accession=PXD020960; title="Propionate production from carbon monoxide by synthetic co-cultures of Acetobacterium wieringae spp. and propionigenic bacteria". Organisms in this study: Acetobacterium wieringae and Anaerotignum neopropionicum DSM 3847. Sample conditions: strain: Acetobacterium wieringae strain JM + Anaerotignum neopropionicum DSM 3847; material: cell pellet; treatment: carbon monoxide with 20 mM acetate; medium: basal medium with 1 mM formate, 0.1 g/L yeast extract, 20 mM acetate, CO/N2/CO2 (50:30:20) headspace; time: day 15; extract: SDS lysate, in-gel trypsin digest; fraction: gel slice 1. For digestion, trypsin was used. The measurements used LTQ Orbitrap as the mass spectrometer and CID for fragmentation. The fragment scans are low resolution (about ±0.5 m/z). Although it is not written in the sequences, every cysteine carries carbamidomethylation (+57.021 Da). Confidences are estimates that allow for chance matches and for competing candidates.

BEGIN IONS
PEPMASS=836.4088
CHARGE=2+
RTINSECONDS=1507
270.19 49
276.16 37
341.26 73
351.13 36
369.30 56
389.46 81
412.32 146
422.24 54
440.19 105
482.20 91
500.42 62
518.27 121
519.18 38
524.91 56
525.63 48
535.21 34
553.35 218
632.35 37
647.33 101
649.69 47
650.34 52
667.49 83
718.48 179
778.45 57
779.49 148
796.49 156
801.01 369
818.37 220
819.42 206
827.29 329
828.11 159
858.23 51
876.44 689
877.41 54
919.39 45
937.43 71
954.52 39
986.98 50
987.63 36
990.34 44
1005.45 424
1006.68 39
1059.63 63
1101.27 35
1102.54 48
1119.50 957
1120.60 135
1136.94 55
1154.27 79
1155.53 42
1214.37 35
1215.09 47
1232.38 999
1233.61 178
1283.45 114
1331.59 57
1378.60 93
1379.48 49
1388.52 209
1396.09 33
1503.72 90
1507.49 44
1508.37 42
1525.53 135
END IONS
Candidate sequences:
- APDGVLNEGTAEEIEK [almost certain]
Modifications: none
Theoretical neutral mass: 1670.7999 Da
Bond coverage: 14 of 15
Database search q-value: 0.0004
Taxon: Acetobacterium wieringae
Annotation: y2 at 276.16, b4 at 341.26, a5 at 412.32, b5-18 at 422.24, b5 at 440.19, y4 at 518.27, y4 M+1 at 519.18, b6-18 at 535.21, b6 at 553.35, y5 at 647.33, b7-17 at 650.34, b7 at 667.49, y6 at 718.48, b8-18 at 778.45, b8-17 at 779.49, b8 at 796.49, y15^2+ at 801.01, y7 at 819.42, parent-18^2+ at 827.29, y8 at 876.44, y8 M+1 at 877.41, b10-17 at 937.43, b10 at 954.52, y9 at 1005.45, y10-17 at 1102.54, y10 at 1119.50, y10 M+1 at 1120.60, y11 at 1232.38, b13 at 1283.45, y12 at 1331.59, b14-18 at 1378.60, b14-18 M+1 at 1379.48, y13 at 1388.52, y14 at 1503.72